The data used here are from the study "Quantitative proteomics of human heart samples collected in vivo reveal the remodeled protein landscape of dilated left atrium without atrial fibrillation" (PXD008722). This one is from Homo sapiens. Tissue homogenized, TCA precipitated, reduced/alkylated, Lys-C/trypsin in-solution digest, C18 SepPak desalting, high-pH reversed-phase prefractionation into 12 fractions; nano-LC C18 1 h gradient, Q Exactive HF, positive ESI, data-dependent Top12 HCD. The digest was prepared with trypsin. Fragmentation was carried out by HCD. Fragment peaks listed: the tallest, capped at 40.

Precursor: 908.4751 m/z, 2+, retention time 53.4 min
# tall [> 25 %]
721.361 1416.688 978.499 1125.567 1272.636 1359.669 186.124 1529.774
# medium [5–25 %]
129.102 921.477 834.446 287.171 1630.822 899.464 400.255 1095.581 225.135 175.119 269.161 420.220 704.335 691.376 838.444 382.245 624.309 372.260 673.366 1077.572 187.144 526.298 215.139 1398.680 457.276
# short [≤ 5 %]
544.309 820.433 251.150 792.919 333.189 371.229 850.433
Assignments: y1 175.119 | y3 333.189 | y4 420.220 | y6 624.309 | y7 721.361 | y8 834.446 | y9 921.477 | y10 978.499 | y11 1125.567 | y12 1272.636 | y13 1359.669 | y14 1416.688 | y15 1529.774 | y16 1630.822 | b2 186.124 | b3 287.171 | b4 400.255 | b5 457.276 | b6 544.309 | b7 691.376 | b8 838.444 | b11 1095.581 | y7-NH3 704.335 | y14-H2O 1398.680 | b3-H2O 269.161 | b4-H2O 382.245 | b6-H2O 526.298 | b7-H2O 673.366 | b8-H2O 820.433 | b11-H2O 1077.572 | a4 372.260 | precursor-H2O 2+ 899.464 | int(TL-CO) 187.144 | int(TL) 215.139
Peptide matches:
  GKTLGSFFGSLPGFSSAR [0.99]
Monoisotopic mass: 1814.9315 Da
Cleavages seen: 14 of 17
Organism: Homo sapiens
Precursor neutral mass: 1814.936 Da
Order not fixed by the main ion series: G1-K2, G13-F14, S16-A17